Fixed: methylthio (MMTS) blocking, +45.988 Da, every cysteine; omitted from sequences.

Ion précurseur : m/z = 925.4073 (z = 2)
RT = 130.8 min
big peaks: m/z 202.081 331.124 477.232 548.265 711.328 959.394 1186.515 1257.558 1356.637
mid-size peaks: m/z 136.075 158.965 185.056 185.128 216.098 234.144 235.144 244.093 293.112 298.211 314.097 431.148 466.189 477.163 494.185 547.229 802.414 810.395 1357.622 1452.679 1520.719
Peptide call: SNEYVANICVYADQSK
Estimated confidence: 0.99
Modified residues: only the fixed ones
Elemental formula: C78H120N20O28S2
Precursor mass error: -1.2 ppm
Explained intensity: 85%
Bonds covered: 11 of 15
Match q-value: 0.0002
Precursor neutral mass: 1848.800 Da
Order not shown by the fragments: S1-N2, N7-I8, D13-Q14, S15-K16
Explained peaks: [(234.144, "y_2"), (477.232, "y_4"), (548.265, "y_5"), (711.328, "y_6"), (810.395, "y_7"), (959.394, "y_8"), (1186.515, "y_10"), (1257.558, "y_11"), (1356.637, "y_12"), (202.081, "b_2"), (331.124, "b_3"), (494.185, "b_4"), (185.056, "b_2-NH3"), (314.097, "b_3-NH3"), (477.163, "b_4-NH3"), (466.189, "a_4"), (216.098, "int QS"), (244.093, "int NE"), (293.112, "int EY"), (136.075, "imm Y")]

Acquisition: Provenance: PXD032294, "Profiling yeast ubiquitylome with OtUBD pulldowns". organism=Saccharomyces cerevisiae. The sample: material: whole cell lysate, affinity pulldown eluate; medium: YPD; time: mid-exponential phase. The proteins were cleaved with trypsin. Analysis was carried out on Q Exactive.